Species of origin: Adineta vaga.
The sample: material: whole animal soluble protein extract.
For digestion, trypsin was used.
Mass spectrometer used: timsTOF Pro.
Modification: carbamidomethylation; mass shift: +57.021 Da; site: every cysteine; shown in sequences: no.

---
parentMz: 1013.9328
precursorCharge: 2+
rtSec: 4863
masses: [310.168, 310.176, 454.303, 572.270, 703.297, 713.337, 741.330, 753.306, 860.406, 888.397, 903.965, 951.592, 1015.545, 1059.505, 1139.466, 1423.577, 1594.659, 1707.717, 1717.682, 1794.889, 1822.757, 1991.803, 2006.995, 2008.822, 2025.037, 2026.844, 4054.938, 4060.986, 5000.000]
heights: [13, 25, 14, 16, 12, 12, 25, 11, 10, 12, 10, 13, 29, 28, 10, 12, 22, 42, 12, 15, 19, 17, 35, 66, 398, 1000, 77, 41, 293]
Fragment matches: 310.176 [y2] | 572.270 [y4] | 703.297 [y10-H2O^2+] | 713.337 [a7] | 741.330 [b7] | 860.406 [a8] | 888.397 [b8] | 1139.466 [y8] | 1423.577 [y10] | 1594.659 [y12] | 1707.717 [y13] | 1717.682 [b14] | 1822.757 [y14] | 2026.844 [prec]
Peptide matches: {"GFDIGNHFCEFMFDYK": "good, 90%"}
Modified residues: only the fixed ones | Molecular formula: C94H123N21O26S2 | Explained intensity: 54% | Cleavages seen: 8 of 15 | Neutral mass: 2025.851 Da